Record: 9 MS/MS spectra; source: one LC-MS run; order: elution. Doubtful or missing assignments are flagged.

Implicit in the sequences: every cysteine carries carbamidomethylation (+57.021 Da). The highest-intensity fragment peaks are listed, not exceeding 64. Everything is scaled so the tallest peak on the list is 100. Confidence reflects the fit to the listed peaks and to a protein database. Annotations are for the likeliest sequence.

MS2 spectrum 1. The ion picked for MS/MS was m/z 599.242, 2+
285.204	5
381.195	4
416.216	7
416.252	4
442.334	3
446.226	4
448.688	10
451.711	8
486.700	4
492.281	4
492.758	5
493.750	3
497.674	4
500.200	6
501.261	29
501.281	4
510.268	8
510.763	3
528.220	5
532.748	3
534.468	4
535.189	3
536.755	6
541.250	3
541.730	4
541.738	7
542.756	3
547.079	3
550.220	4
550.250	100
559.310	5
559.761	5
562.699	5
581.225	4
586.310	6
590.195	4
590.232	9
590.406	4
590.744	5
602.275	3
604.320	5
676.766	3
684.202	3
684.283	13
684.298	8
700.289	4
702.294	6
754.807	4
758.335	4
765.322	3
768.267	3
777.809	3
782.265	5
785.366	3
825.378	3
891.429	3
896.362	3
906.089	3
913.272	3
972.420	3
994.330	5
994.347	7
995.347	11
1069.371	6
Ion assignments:
| m/z | ion |
|---|---|
| 416.22 | y4 |
| 913.27 | y7 |
| 1069.37 | y8 |
| 535.19 | y8++ |
| 285.20 | b2 |
| 782.27 | b5 |
| 994.35 | b7 |
| 497.67 | b7++ |
| 684.28 | b5-H3PO4 |
| 896.36 | b7-H3PO4 |
| 448.69 | b7-H3PO4++ |
| 550.25 | precursor-H3PO4++ |
| 590.23 | precursor-H2O++ |
Sequence: KRSY(ph)S(ph)PDGK
Estimated confidence: medium, 70%
Alternative assignments: KRS(ph)YS(ph)PDGK, very low, 15%; KRS(ph)Y(ph)SPDGK, very low, 10%

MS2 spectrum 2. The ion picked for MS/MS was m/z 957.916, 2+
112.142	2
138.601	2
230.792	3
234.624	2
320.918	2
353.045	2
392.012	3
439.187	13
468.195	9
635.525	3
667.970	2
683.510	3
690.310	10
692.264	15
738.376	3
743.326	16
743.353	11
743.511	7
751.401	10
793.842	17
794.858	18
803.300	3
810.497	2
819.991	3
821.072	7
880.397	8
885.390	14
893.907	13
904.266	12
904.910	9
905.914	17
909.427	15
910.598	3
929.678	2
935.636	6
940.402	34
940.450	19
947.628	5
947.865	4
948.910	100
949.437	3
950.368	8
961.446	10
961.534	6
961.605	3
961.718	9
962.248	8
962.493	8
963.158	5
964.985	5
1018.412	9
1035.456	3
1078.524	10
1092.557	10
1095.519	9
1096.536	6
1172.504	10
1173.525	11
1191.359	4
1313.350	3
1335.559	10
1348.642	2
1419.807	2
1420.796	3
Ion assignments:
| m/z | ion |
|---|---|
| 692.26 | y5 |
| 1035.46 | y8 |
| 1172.50 | y9 |
| 1335.56 | y10 |
| 743.33 | b6 |
| 880.40 | b7 |
| 803.30 | y6-H2O |
| 1018.41 | y8-NH3 |
| 690.31 | b12-H2O++ |
| 948.91 | precursor-H2O++ |
Sequence: EAEHLYHTLESSY(ph)QK
Estimated confidence: fairly high, 90%
Alternative assignments: -

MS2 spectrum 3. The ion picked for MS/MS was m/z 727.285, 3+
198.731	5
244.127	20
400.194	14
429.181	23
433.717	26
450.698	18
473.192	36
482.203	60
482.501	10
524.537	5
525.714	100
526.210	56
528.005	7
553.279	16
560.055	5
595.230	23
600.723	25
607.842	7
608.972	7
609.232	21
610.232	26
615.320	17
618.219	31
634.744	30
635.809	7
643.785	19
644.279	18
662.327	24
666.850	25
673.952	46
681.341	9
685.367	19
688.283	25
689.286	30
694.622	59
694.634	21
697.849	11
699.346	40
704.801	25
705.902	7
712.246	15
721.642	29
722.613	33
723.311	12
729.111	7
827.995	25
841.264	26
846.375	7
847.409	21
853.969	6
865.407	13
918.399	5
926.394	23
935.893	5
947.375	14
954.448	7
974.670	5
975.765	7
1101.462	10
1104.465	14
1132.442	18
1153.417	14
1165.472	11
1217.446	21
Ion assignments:
| m/z | ion |
|---|---|
| 699.35 | y6 |
| 482.20 | y8++ |
| 525.71 | y9++ |
| 704.80 | y12++ |
| 1217.45 | b10 |
| 609.23 | b10++ |
| 681.34 | y6-H2O |
| 865.41 | y8-H3PO4 |
| 473.19 | y8-H2O++ |
| 926.39 | y16-H3PO4++ |
| 918.40 | b8-H3PO4 |
| 600.72 | b10-NH3++ |
| 694.62 | precursor-H3PO4+++ |
Sequence: TEMDKS(ph)PFNSPS(ph)PQDSPR
Estimated confidence: fairly high, 85%
Alternative assignments: anything else, very low, 15%

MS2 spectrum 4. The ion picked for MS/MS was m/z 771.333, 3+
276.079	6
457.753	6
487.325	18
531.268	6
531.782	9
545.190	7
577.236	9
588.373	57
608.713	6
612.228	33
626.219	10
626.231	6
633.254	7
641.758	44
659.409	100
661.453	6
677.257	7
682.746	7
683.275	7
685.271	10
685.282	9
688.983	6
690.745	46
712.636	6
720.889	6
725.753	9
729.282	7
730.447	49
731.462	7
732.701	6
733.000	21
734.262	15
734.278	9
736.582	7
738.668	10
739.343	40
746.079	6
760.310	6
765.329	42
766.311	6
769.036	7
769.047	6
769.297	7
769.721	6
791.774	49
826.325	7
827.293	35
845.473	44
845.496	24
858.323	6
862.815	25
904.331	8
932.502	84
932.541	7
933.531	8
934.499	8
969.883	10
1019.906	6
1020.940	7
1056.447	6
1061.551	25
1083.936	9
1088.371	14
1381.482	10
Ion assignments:
| m/z | ion |
|---|---|
| 487.33 | y4 |
| 588.37 | y5 |
| 659.41 | y6 |
| 730.45 | y7 |
| 845.47 | y8 |
| 932.50 | y9 |
| 1061.55 | y10 |
| 729.28 | b7 |
| 858.32 | b8 |
| 1088.37 | b10 |
| 626.22 | b11++ |
| 690.75 | b12++ |
| 734.26 | b13++ |
| 791.77 | b14++ |
| 827.29 | b15++ |
| 862.82 | b16++ |
| 969.88 | b18++ |
| 457.75 | y9-H2O++ |
| 577.24 | b11-H3PO4++ |
| 641.76 | b12-H3PO4++ |
| 685.27 | b13-H3PO4++ |
| 725.75 | b13-NH3++ |
| 904.33 | b17-H2O++ |
| 738.67 | precursor-H3PO4+++ |
| 765.33 | precursor-H2O+++ |
Sequence: T(ph)GSTSSKEDDYESDAATIVQK
Estimated confidence: very low, 30%
Alternative assignments: TGSTS(ph)SKEDDYESDAATIVQK, very low, 25%; TGS(ph)TSSKEDDYESDAATIVQK, very low, 20%; TGSTSS(ph)KEDDYESDAATIVQK, very low, 15%; anything else, very low, 10%

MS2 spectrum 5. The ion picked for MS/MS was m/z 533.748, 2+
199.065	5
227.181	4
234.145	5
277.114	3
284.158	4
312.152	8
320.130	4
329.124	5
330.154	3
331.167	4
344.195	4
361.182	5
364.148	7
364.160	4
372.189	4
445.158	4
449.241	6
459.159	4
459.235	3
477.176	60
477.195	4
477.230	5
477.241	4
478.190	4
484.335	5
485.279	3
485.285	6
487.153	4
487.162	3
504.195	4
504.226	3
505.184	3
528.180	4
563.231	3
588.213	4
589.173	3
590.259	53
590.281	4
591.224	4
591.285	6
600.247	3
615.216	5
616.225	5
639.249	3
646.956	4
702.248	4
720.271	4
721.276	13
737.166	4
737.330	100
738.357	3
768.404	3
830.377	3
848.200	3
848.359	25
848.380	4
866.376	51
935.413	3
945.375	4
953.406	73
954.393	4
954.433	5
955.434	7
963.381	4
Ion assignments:
| m/z | ion |
|---|---|
| 234.15 | y2 |
| 477.18 | y3 |
| 590.26 | y4 |
| 737.33 | y5 |
| 866.38 | y6 |
| 953.41 | y7 |
| 477.23 | b4 |
| 459.16 | y3-H2O |
| 848.36 | y6-H2O |
| 312.15 | b3-H2O |
| 449.24 | a4 |
| 364.15 | int(SEF) |
| 591.22 | int(FIY(ph)S) |
Sequence: LSEFIY(ph)SK
Estimated confidence: high, 99%
Alternative assignments: -

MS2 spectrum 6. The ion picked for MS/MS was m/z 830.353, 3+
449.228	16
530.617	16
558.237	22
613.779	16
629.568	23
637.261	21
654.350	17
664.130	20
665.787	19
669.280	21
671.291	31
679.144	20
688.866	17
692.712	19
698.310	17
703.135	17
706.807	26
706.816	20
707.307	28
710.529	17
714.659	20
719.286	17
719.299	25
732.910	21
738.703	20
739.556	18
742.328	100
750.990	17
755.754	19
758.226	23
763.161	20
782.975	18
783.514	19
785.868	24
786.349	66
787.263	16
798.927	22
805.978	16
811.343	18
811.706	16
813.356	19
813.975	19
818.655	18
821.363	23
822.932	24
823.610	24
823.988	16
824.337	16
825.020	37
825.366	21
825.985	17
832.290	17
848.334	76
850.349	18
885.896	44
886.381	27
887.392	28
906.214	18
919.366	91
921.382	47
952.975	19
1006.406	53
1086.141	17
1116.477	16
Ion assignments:
| m/z | ion |
|---|---|
| 719.29 | y5 |
| 848.33 | y6 |
| 1006.41 | y8 |
| 919.37 | b9 |
| 613.78 | b12++ |
| 671.29 | b13++ |
| 706.81 | b14++ |
| 742.33 | b15++ |
| 821.36 | b17++ |
| 707.31 | b14++ isotope |
Sequence: TATCHSSSSPPIDAASAEPY(ph)GFR
Estimated confidence: fairly high, 90%
Alternative assignments: -

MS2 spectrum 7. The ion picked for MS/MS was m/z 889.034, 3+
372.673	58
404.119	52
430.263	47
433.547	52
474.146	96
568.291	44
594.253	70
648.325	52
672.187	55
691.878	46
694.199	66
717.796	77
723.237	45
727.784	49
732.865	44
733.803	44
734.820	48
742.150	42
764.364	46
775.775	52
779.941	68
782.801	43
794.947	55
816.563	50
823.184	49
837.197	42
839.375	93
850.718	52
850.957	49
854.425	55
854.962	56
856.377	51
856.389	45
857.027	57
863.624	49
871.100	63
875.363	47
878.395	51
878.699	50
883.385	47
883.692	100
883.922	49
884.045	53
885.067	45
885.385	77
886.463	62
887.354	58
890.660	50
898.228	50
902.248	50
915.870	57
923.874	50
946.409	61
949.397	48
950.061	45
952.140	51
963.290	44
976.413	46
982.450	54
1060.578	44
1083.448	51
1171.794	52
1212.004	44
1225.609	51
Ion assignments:
| m/z | ion |
|---|---|
| 430.26 | y4 |
| 474.15 | b4 |
| 856.38 | precursor-H3PO4+++ |
Sequence: QDDDLNCEPLS(ph)PHNIT(ph)PEPVSK
Estimated confidence: low, 60%
Alternative assignments: anything else, low, 40%

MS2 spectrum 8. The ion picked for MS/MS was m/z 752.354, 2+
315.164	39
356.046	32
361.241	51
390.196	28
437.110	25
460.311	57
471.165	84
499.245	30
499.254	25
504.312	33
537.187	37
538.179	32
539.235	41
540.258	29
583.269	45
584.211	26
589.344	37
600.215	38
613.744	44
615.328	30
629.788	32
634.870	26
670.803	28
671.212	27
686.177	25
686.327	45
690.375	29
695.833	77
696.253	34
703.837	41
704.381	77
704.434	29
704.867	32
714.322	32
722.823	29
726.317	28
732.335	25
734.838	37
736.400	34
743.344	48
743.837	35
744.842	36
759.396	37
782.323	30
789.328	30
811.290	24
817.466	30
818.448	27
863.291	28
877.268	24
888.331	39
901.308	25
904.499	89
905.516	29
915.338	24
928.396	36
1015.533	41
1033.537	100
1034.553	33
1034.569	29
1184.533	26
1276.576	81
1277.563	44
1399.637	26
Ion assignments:
| m/z | ion |
|---|---|
| 361.24 | y3 |
| 460.31 | y4 |
| 704.38 | y6 |
| 817.47 | y7 |
| 904.50 | y8 |
| 1033.54 | y9 |
| 1276.58 | y10 |
| 471.17 | b3 |
| 600.22 | b4 |
| 915.34 | b7 |
| 1015.53 | y9-H2O |
| 629.79 | y10-H2O++ |
| 686.33 | y11-H2O++ |
| 782.32 | b6-H2O |
| 743.34 | precursor-H2O++ |
| 743.84 | precursor-NH3++ |
Sequence: NIY(ph)ESLDEVTIK
Estimated confidence: high, 99%
Alternative assignments: -

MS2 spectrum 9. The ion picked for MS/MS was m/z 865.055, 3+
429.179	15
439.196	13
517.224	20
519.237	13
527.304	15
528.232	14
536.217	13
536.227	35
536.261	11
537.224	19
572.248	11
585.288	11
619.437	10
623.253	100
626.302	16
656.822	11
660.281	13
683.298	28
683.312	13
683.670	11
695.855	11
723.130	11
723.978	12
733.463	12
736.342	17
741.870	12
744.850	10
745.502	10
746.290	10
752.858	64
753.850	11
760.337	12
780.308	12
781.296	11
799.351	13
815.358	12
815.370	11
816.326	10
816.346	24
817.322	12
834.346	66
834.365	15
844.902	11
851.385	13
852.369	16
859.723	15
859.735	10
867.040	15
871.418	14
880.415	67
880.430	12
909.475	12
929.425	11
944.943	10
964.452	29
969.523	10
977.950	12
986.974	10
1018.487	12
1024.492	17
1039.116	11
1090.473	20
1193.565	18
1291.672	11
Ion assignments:
| m/z | ion |
|---|---|
| 536.23 | y4 |
| 623.25 | y5 |
| 736.34 | y6 |
| 964.45 | y8 |
| 752.86 | y13++ |
| 880.42 | y16++ |
| 944.94 | y17++ |
| 517.22 | b5 |
| 834.35 | b8 |
| 871.42 | y16-H2O++ |
| 816.35 | b8-H2O |
| 817.32 | b8-NH3 |
Sequence: EATNTTSEPSAPSQDLLDLSPS(ph)PR
Estimated confidence: fairly high, 90%
Alternative assignments: -

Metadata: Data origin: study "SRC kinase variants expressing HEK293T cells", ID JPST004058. organism=Homo sapiens. Enzyme: trypsin.